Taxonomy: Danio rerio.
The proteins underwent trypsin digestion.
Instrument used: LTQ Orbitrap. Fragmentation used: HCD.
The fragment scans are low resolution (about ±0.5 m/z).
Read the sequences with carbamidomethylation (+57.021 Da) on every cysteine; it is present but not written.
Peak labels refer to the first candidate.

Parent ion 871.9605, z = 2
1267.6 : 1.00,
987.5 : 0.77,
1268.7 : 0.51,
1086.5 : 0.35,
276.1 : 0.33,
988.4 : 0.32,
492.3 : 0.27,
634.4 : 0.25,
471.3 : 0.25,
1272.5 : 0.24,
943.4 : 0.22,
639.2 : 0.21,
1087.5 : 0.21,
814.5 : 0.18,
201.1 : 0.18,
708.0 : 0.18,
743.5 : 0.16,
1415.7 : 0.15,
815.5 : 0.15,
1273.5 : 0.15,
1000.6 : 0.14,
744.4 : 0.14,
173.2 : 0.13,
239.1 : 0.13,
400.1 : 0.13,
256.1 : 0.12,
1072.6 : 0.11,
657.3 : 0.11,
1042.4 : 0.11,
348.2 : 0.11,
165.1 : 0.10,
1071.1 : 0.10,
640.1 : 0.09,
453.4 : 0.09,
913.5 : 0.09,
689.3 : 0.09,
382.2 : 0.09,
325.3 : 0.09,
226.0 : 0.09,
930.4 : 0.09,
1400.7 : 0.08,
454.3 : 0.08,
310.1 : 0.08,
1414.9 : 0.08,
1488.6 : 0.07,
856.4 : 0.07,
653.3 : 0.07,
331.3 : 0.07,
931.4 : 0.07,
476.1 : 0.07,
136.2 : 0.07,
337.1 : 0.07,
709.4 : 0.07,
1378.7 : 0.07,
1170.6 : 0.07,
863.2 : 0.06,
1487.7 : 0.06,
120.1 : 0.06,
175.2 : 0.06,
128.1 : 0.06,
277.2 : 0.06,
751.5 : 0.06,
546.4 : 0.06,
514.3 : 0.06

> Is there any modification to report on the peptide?
No, nothing to report.

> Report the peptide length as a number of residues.
It has 15 residues.

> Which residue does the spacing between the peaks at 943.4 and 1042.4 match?
The residue mass of valine (V) is 99.1, which matches the gap of 99.0.

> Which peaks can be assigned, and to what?
* 120.1 = imm F
* 136.2 = imm Y
* 173.2 = a2
* 201.1 = b2
* 331.3 = y3
* 348.2 = b3
* 476.1 = b4
* 546.4 = y5
* 634.4 = y11^2
* 689.3 = y12-18^2
* 709.4 = y6
* 856.4 = y7
* 863.2 = precursor-18^2
* 943.4 = y8
* 1042.4 = y9
* 1170.6 = y10
* 1267.6 = y11
* 1268.7 = y11 isotope
* 1378.7 = y12-17

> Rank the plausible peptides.
1. SLFQPQVSFYNTLAK (firm)

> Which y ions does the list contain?
y3, y5, y6, y7, y8, y9, y10 and y11.

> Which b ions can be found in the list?
b2, b3 and b4.

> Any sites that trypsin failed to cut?
Missed sites: 0.

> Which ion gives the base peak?
The ion at m/z 1267.6 is y11, corresponding to the last 11 residues (PQVSFYNTLAK), charge 1+.